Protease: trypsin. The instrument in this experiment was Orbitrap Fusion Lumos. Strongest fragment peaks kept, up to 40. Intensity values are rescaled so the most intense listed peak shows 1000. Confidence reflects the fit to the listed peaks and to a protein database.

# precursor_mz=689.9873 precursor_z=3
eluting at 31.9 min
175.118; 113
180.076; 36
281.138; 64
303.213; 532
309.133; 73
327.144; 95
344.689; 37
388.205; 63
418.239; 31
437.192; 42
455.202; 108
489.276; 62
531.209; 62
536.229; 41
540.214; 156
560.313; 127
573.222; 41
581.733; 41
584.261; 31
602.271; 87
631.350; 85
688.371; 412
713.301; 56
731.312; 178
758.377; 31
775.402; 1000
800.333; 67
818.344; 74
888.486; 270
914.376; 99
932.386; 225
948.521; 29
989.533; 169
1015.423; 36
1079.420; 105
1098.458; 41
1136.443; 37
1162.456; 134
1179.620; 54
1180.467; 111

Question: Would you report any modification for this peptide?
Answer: Yes, this peptide carries acetylation on the N-terminus and oxidation on M8.

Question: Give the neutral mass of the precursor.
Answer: The neutral mass is 2066.940 Da, from (m/z − 1.00728) × 3.

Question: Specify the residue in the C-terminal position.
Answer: The residue is arginine (R).

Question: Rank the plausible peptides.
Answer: (ac)-HFQFESNM(ox)TLSGAAADKR
Conf.: fairly confident

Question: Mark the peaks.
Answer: 175.118 -> y1; 180.076 -> b1; 303.213 -> y2; 309.133 -> b2-18; 327.144 -> b2; 344.689 -> y7^2+; 388.205 -> y8^2+; 418.239 -> y3; 437.192 -> b3-18; 455.202 -> b3; 489.276 -> y4; 531.209 -> b8-18^2+; 540.214 -> b8^2+; 560.313 -> y5; 581.733 -> b9-18^2+; 584.261 -> b4-18; 602.271 -> b4; 631.350 -> y6; 688.371 -> y7; 713.301 -> b5-18; 731.312 -> b5; 758.377 -> y8-17; 775.402 -> y8; 800.333 -> b6-18; 818.344 -> b6; 888.486 -> y9; 914.376 -> b7-18; 932.386 -> b7; 989.533 -> y10; 1015.423 -> b8-64; 1079.420 -> b8; 1162.456 -> b9-18; 1180.467 -> b9

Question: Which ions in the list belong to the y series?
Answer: y1, y2, y3, y4, y5, y6, y7, y8, y9 and y10.

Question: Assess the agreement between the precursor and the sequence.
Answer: Calc. m/z 689.9899, error -3.8 ppm.

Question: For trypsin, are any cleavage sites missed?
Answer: 1, namely after K17.